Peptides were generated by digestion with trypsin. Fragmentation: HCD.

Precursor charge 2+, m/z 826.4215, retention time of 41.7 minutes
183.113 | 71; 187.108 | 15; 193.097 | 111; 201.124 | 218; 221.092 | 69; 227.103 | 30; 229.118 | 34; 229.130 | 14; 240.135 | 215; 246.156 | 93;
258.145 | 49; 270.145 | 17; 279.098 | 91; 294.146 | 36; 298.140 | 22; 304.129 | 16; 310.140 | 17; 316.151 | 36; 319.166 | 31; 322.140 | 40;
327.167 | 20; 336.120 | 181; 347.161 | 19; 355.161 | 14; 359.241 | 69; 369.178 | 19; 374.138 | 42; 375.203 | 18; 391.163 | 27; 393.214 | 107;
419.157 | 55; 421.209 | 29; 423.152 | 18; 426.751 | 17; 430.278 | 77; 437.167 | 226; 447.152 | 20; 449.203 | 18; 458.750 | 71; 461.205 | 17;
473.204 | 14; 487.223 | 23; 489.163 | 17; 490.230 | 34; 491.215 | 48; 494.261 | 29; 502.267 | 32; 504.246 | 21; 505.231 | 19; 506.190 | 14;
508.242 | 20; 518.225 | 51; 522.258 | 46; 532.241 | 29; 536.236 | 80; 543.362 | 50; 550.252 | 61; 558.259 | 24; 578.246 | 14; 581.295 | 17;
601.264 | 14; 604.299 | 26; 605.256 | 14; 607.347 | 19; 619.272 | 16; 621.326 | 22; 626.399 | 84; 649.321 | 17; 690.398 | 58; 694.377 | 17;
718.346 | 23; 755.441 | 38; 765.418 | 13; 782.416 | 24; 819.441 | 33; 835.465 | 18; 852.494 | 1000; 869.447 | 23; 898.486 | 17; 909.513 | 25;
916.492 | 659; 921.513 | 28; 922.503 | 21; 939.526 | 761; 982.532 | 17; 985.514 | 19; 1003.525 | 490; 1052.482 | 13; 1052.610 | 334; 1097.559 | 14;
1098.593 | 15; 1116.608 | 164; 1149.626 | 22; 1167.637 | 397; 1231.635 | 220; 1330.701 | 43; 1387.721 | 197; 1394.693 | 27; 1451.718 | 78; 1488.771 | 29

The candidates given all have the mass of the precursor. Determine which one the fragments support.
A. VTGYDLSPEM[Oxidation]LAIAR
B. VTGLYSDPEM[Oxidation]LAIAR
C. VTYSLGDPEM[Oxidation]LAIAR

(A)
The b and y ion matches total 19 for A, 13 for B and 11 for C.

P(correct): 0.99
Peak labels: 183.113 is b2-H2O; 201.124 is b2; 229.130 is y2-NH3; 240.135 is b3-H2O; 246.156 is y2; 258.145 is b3; 298.140 is DLS-H2O internal; 304.129 is TGY-H2O internal; 316.151 is DLS internal; 322.140 is TGY internal; 336.120 is GYD internal; 359.241 is y3; 374.138 is PEM[Oxidation] internal; 393.214 is a4; 421.209 is b4; 426.751 is y8-CH4SO++; 430.278 is y4; 437.167 is TGYD internal; 449.203 is GYDL internal; 458.750 is y8++; 461.205 is EM[Oxidation]LA internal; 487.223 is PEM[Oxidation]L internal; 502.267 is y9++; 508.242 is a5; 518.225 is b5-H2O; 536.236 is b5; 543.362 is y5; 558.259 is PEM[Oxidation]LA internal; 621.326 is a6; 626.399 is y6-CH4SO; 649.321 is b6; 690.398 is y6; 718.346 is b7-H2O; 755.441 is y7-CH4SO; 819.441 is y7; 852.494 is y8-CH4SO; 898.486 is y8-H2O; 916.492 is y8; 939.526 is y9-CH4SO; 985.514 is y9-H2O; 1003.525 is y9; 1052.610 is y10-CH4SO; 1098.593 is y10-H2O; 1116.608 is y10; 1167.637 is y11-CH4SO; 1231.635 is y11; 1330.701 is y12-CH4SO; 1387.721 is y13-CH4SO; 1394.693 is y12; 1451.718 is y13; 1488.771 is y14-CH4SO